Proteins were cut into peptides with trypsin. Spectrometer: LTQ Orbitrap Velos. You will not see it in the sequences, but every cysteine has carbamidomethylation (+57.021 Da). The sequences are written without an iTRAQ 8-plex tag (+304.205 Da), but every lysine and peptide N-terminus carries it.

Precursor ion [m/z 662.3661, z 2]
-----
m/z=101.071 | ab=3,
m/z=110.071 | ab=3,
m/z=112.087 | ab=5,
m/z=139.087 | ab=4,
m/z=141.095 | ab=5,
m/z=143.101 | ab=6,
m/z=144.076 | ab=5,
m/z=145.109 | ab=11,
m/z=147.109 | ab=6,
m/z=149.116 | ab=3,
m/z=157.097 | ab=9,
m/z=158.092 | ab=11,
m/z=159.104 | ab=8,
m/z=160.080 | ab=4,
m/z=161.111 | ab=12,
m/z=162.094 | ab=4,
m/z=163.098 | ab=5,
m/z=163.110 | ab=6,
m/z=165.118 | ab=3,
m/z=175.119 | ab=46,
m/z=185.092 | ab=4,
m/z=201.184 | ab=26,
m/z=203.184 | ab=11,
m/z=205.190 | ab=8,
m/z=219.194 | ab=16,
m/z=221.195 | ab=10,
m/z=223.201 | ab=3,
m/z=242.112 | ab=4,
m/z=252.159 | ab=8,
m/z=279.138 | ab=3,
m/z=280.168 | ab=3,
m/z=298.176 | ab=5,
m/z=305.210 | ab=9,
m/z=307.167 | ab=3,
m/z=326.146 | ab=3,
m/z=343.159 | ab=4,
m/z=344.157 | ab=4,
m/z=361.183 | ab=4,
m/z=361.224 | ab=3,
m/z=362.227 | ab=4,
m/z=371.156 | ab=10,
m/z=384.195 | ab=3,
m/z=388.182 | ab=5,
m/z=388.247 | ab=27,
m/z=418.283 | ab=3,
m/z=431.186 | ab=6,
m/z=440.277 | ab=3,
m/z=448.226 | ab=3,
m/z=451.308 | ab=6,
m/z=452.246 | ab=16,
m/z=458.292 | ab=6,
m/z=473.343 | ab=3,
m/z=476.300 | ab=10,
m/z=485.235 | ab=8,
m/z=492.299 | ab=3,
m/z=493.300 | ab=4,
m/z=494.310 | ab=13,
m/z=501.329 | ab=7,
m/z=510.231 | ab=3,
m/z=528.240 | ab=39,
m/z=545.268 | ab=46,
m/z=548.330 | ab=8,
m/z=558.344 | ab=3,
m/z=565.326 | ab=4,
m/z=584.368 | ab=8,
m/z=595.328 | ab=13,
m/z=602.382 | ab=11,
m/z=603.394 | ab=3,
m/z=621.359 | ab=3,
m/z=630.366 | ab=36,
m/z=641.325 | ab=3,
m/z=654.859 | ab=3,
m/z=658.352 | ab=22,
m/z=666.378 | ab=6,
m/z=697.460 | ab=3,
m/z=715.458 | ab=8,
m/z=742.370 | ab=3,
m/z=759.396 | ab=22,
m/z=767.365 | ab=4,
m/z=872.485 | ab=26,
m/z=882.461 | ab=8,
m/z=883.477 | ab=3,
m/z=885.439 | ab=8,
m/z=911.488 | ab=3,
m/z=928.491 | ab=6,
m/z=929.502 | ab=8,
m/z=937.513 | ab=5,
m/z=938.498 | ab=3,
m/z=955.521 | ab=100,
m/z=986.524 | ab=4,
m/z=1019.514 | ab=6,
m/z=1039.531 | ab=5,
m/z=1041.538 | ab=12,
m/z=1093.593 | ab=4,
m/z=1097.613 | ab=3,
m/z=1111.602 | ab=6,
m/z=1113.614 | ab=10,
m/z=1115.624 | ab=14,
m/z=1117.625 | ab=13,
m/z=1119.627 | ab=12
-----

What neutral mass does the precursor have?
1322.718 Da. Working: subtract the proton mass 1.00728 from the m/z, then multiply by 2.

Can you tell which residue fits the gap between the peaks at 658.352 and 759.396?
The residue mass of threonine (T) is 101.048, which matches the gap of 101.044.

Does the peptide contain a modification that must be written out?
Yes, the peptide has oxidation on M1.

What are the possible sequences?
M[Oxidation]LTLPSGER - high

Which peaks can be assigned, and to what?
112.087 is immonium R-NH3 | 158.092 is y1-NH3 | 175.119 is y1 | 242.112 is internal PSG | 280.168 is internal LPS-H2O | 298.176 is internal LPS | 305.210 is intact tag | 344.157 is y3-NH3 | 361.183 is y3 | 371.156 is internal PSGE | 431.186 is y4-NH3 | 452.246 is b1 | 528.240 is y5-NH3 | 545.268 is y5 | 565.326 is b2 | 602.382 is b3-CH4SO | 630.366 is precursor-CH4SO²⁺ | 641.325 is y6-NH3 | 658.352 is y6 | 666.378 is b3 | 742.370 is y7-NH3 | 759.396 is y7 | 872.485 is y8

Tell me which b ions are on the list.
b1, b2 and b3.

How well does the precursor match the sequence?
The computed m/z is 662.3658; the error is therefore +0.4 ppm.

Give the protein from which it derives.
Dynein heavy chain, cytoplasmic (DHC1, B7GDZ2), residues 2076 to 2084.

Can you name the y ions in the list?
y1, y3, y5, y6, y7 and y8.